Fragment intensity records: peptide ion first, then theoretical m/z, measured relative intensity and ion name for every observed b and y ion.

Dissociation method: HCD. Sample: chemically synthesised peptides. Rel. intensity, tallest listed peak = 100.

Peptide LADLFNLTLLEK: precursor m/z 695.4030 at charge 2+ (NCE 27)
(977.57 : 100) [y8]
(300.16 : 96) [b3]
(830.50 : 67) [y7]
(1205.68 : 64) [y10]
(185.13 : 35) [b2]
(603.37 : 29) [y5]
(1090.65 : 25) [y9]
(1276.71 : 23) [y11]
(716.46 : 20) [y6]
(389.24 : 15) [y3]
(413.24 : 14) [b4]
(502.32 : 13) [y4]
(276.16 : 12) [y2]
(147.11 : 9) [y1]
(560.31 : 8) [b5]
(489.29 : 5) [y8²⁺]
(787.43 : 3) [b7]
(888.48 : 3) [b8]
(545.83 : 2) [y9²⁺]
(674.35 : 2) [b6]
(1001.57 : 2) [b9]

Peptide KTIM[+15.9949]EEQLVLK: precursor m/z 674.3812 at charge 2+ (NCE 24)
(260.20 : 100) [y2]
(1088.57 : 81) [b9]
(147.11 : 56) [y1]
(1219.66 : 56) [y10]
(989.50 : 44) [b8]
(1201.65 : 44) [b10]
(1118.61 : 33) [y9]
(495.25 : 26) [b8²⁺]
(1005.53 : 26) [y8]
(359.27 : 22) [y3]
(544.79 : 22) [b9²⁺]
(876.41 : 22) [b7]
(230.15 : 19) [b2]
(610.33 : 19) [y10²⁺]
(858.49 : 19) [y7]
(559.81 : 15) [y9²⁺]
(729.45 : 15) [y6]
(343.23 : 11) [b3]
(438.71 : 11) [b7²⁺]
(600.41 : 11) [y5]
(748.35 : 11) [b6]
(472.35 : 7) [y4]
(490.27 : 7) [b4]
(503.27 : 7) [y8²⁺]
(601.33 : 7) [b10²⁺]
(619.31 : 7) [b5]

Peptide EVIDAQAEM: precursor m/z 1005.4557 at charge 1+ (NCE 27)
(727.36 : 100) [b7]
(229.12 : 90) [b2]
(528.27 : 81) [b5]
(656.33 : 73) [b6]
(457.23 : 46) [b4]
(478.20 : 42) [y4]
(856.40 : 32) [b8]
(342.20 : 27) [b3]
(549.23 : 13) [y5]
(777.34 : 11) [y7]
(150.06 : 10) [y1]
(279.10 : 10) [y2]
(350.14 : 9) [y3]
(664.26 : 7) [y6]